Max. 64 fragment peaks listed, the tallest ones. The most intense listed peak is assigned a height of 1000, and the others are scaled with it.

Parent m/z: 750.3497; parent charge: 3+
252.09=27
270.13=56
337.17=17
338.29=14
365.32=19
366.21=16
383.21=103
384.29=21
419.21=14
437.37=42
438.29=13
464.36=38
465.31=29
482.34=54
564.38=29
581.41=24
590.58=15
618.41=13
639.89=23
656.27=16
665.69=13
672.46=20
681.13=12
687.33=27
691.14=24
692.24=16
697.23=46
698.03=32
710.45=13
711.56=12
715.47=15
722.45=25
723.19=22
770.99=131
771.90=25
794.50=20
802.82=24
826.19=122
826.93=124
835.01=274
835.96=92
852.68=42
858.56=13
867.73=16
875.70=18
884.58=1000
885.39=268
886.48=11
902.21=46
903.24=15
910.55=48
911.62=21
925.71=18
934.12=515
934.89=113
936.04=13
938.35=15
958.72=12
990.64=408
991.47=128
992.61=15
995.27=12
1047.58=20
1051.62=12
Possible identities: {"[Acetyl]-INLVVQFDM[Oxidation]ASDADSC[Carbamidomethyl]LHR": "weak"}
Peak assignments:
y15++	884.58
y16++	934.12
y17++	990.64
y14++	835.01
y13++	770.99
y14-H2O++ or y14-NH3++	826.19
b3	383.21
b2	270.13
b4	482.34
y12++	697.23
b4-H2O	464.36
b5-NH3	564.38
b12-H2O++	687.33
b2-H2O	252.09
b5	581.41
y11++	639.89
b3 isotope	384.29

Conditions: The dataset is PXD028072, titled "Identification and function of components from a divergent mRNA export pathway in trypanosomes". The origin of the sample is Trypanosoma cruzi Dm28c. Sample details: strain: Dm28c; treatment: pull-down bait TcSub2. Proteins were proteolysed with trypsin. Tandem mass spectra were obtained on LTQ Orbitrap XL ETD. Fragment masses are of low resolution, good to about 0.5 m/z.